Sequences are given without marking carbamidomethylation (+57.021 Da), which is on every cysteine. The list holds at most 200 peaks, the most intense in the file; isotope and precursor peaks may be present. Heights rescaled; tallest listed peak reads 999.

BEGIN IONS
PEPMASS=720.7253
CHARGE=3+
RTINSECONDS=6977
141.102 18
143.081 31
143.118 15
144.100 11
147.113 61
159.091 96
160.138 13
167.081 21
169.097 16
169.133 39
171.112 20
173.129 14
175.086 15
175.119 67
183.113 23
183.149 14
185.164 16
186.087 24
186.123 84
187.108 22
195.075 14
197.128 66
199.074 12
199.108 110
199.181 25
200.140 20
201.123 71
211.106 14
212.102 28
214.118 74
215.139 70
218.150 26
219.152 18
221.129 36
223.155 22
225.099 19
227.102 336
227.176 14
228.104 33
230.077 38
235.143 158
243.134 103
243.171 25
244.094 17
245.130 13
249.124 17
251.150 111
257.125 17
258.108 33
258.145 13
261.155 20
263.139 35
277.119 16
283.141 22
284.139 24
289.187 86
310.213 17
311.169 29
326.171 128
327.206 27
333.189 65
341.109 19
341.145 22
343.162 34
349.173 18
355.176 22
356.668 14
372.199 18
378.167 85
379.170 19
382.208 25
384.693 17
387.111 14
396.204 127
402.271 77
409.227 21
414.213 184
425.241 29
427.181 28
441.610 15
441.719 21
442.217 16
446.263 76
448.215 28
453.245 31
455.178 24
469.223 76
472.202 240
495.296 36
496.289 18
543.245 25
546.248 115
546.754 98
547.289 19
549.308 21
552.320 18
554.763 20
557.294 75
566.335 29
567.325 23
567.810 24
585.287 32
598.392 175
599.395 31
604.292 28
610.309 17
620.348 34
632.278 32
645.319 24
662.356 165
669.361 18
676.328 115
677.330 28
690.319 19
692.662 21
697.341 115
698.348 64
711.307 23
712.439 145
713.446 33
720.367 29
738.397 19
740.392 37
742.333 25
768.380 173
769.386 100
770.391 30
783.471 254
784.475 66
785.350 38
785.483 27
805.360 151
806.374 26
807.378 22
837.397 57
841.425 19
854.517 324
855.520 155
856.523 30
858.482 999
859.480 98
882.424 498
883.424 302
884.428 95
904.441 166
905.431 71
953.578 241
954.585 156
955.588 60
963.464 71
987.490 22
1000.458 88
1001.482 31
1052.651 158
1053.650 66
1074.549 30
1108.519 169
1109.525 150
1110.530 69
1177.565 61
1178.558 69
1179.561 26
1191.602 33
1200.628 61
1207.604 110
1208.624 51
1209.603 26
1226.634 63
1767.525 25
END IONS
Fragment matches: 147.113 = y1 | 159.091 = Imm-W | 200.140 = y2-H2O | 201.123 = y2-NH3 | 218.150 = y2 | 223.155 = a2 | 251.150 = b2 | 257.125 = int. AAN | 283.141 = int. ANP | 289.187 = y3 | 310.213 = int. PVI | 311.169 = int. NPV | 326.171 = int. PEV | 341.145 = int. NPE | 349.173 = b5²⁺ | 355.176 = int. PWA | 382.208 = int. ANPV | 384.693 = b6²⁺ | 396.204 = b3-H2O | 402.271 = y4 | 414.213 = b3 | 425.241 = int. PEVV | 441.719 = b7²⁺ | 442.217 = b7²⁺ M+1 | 469.223 = int. PWAN | 546.248 = b9-NH3²⁺ | 546.754 = b9-NH3²⁺ M+1 | 554.763 = b9²⁺ | 598.392 = y6 | 599.395 = y6 M+1 | 604.292 = b10²⁺ | 645.319 = b11-NH3²⁺ | 697.341 = b5 | 698.348 = b5 M+1 | 712.439 = y7 | 713.446 = y7 M+1 | 740.392 = a6 | 768.380 = b6 | 769.386 = b6 M+1 | 770.391 = b6 M+2 | 783.471 = y8 | 784.475 = y8 M+1 | 785.483 = y8 M+2 | 854.517 = y9 | 855.520 = y9 M+1 | 856.523 = y9 M+2 | 882.424 = b7 | 883.424 = b7 M+1 | 884.428 = b7 M+2 | 953.578 = y10 | 954.585 = y10 M+1 | 955.588 = y10 M+2 | 1052.651 = y11 | 1053.650 = y11 M+1 | 1108.519 = b9 | 1109.525 = b9 M+1 | 1110.530 = b9 M+2 | 1207.604 = b10
Call: HLYPWANPEVVAANPVIAAK
How sure: 99%
Formula: C102H154N26O26 | Theoretical neutral mass: 2159.1528 Da | Error: +0.6 ppm | From protein: Molybdopterin oxidoreductase (B9G79_10815, A0A1Z3N9B4) | Order taken from the database: H1-L2, P4-W5, P8-E9, P15-V16
Likely interfering peptide: NVLIYFDEPTTK, charge 2, m/z 720.38; its peaks: 214.118 = b2 | 446.263 = y4 | 837.397 = y7 | 1000.458 = y8 | 1226.634 = y10

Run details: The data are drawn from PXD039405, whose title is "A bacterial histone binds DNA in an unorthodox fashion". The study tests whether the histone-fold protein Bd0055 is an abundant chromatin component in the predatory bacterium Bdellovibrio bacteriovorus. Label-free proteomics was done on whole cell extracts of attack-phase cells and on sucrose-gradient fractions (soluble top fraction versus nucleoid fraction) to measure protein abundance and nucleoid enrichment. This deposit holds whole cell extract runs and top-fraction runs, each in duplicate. Sample details: organism: Bdellovibrio bacteriovorus; material: cells; extract: whole cell extract; method: Q Exactive, HCD, 120 min gradient. The protease here was trypsin. These are HCD spectra.